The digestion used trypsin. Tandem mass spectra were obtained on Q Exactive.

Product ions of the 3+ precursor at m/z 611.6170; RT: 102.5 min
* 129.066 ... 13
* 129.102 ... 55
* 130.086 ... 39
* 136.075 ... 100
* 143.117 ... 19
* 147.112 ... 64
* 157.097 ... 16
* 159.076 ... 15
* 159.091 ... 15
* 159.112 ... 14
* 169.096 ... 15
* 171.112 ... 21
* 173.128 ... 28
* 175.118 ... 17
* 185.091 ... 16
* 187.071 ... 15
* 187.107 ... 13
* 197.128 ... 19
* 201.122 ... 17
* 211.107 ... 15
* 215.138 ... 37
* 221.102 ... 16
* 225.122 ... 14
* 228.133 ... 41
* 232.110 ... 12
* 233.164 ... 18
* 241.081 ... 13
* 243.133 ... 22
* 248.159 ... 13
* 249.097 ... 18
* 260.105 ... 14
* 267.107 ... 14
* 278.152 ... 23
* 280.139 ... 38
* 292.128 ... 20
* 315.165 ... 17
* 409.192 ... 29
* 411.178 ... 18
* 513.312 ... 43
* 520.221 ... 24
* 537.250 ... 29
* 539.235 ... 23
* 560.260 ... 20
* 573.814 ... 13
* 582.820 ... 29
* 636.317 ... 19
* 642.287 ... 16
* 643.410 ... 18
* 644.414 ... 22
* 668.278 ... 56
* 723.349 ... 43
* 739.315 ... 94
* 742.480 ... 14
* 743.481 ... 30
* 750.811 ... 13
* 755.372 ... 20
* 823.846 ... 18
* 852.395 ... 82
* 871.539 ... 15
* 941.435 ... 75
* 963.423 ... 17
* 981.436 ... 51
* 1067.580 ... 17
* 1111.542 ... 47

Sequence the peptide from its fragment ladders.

Precursor m/z = 611.6170, charge = 3+, neutral mass = 1831.829 Da.

For the y series, read from the C-terminus and start from water plus a proton (19.018):
y1 147.112: +128.094 = K
y2 278.152: +131.040 = M
y3 409.192: +131.040 = M
y4 537.250: +128.058 = Q
y5 636.317: +99.067 = V
y6 723.349: +87.032 = S
Gap between the last y ion and the whole peptide (MH+): 1109.49 = a gap (residues unknown)

b series, read from the N-terminus, starting from a proton (1.007):
b? 280.139: +279.132 = a gap (residues unknown)
b? 411.178: +131.039 = M
b? 539.235: +128.057 = Q
b? 668.278: +129.043 = E
b? 739.315: +71.037 = A
b? 852.395: +113.080 = L/I
b? 981.436: +129.041 = E

The complement of y 723.349 lies 129.06 from b 981.436: E

Sequence with mass gaps: [gap 279.132]MQEALEESVQMMK. I and L are not distinguished.

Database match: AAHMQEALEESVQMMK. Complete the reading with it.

279.132 = AAH (calculated 279.133)
The whole peptide comes to 1831.827 Da, against 1831.829 measured.

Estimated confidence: 99%
Fragment matches: 147.11 y1, 278.15 y2, 409.19 y3, 537.25 y4, 636.32 y5, 723.35 y6, 280.14 b3, 411.18 b4, 539.24 b5, 668.28 b6, 739.32 b7, 852.40 b8, 981.44 b9, 129.10 y1-H2O, 130.09 y1-NH3, 520.22 y4-NH3, 963.42 b9-H2O, 315.17 int(SVQ)